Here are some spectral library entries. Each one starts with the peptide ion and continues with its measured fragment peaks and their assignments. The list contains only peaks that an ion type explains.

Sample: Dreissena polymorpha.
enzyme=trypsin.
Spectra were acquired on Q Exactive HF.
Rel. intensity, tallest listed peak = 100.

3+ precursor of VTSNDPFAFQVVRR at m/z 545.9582
peak 120.081 / 17 "immonium F"
peak 161.092 / 2 "internal TS-CO"
peak 173.128 / 19 "a2"
peak 175.119 / 24 "y1"
peak 183.112 / 6 "b2-H2O"
peak 189.087 / 2 "internal TS"
peak 201.122 / 10 "b2"
peak 202.082 / 5 "internal SN"
peak 217.133 / 8 "internal PF-CO"
peak 245.128 / 5 "internal PF"
peak 316.165 / 6 "internal PFA"
peak 317.109 / 2 "internal SND"
peak 438.262 / 4 "y7^2"
peak 511.795 / 3 "y8^2"
peak 551.810 / 9 "y9-NH3^2"
peak 560.324 / 100 "y9^2"
peak 617.838 / 4 "y10^2"
peak 640.384 / 2 "y5-NH3"
peak 666.337 / 2 "y11-NH3^2"
peak 674.858 / 4 "y11^2"
peak 718.374 / 18 "y12^2"
peak 768.900 / 11 "y13^2"
peak 787.456 / 5 "y6-NH3"
peak 804.484 / 2 "y6"
peak 858.481 / 6 "y7-NH3"
peak 875.519 / 2 "y7"
peak 1005.565 / 4 "y8-NH3"
peak 1102.619 / 4 "y9-NH3"
peak 1119.646 / 2 "y9"
Assignment confidence: 99%